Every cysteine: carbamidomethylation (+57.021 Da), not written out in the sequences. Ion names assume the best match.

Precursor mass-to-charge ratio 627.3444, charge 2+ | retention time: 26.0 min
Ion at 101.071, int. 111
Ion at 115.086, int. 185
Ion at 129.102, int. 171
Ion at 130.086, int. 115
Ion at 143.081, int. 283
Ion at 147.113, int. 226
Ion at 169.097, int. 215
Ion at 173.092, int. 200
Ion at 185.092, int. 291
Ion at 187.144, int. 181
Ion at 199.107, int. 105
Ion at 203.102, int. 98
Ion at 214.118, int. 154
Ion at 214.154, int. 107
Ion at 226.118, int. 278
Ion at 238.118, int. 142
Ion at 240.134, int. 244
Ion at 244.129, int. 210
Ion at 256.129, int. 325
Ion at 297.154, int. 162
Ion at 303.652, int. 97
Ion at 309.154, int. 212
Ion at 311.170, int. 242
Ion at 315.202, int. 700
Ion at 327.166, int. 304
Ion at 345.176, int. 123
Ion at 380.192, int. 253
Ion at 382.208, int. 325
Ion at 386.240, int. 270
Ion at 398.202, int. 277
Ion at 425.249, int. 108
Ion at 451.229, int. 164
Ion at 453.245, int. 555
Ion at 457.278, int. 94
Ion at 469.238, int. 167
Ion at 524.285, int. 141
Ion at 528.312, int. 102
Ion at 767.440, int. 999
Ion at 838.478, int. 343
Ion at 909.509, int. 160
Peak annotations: 767.440: y9, 315.202: y3, 453.245: internal PAAAAA, 838.478: y10, 382.208: internal PAAAA, 327.166: b4-H2O, 185.092: internal TT-H2O, 143.081: b2, 226.118: b3-H2O, 398.202: b5-H2O, 386.240: y4, 240.134: internal AAP, 311.170: internal AAPA, 147.113: y1, 169.097: internal AP, 244.129: b3, 173.092: internal AT, 115.086: a2, 129.102: y1-H2O, 469.238: b6-H2O, 909.509: y11, 214.118: internal AAA, 345.176: b4, 130.086: y1-NH3, 528.312: y6, 203.102: internal TT, 457.278: y5
Rank 1: AATTAAPAAAAAPAK
Match confidence: almost certain
Modifications: none
Chemical formula: C54H92N16O18
Monoisotopic mass: 1252.6776 Da
Intensity explained: 78%
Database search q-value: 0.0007
Protein match: Large ribosomal subunit protein uL10 (RPLP0, P05388)
Protein positions: 283-297
Termini: one end was not made by the enzyme

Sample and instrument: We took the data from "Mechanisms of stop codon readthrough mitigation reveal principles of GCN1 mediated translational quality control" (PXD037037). Species in the dataset: Caenorhabditis elegans and Homo sapiens. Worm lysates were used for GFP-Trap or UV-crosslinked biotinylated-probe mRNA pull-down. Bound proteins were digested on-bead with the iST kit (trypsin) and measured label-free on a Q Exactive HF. The protease here was trypsin. Tandem mass spectra were obtained on Q Exactive HF by means of HCD fragmentation.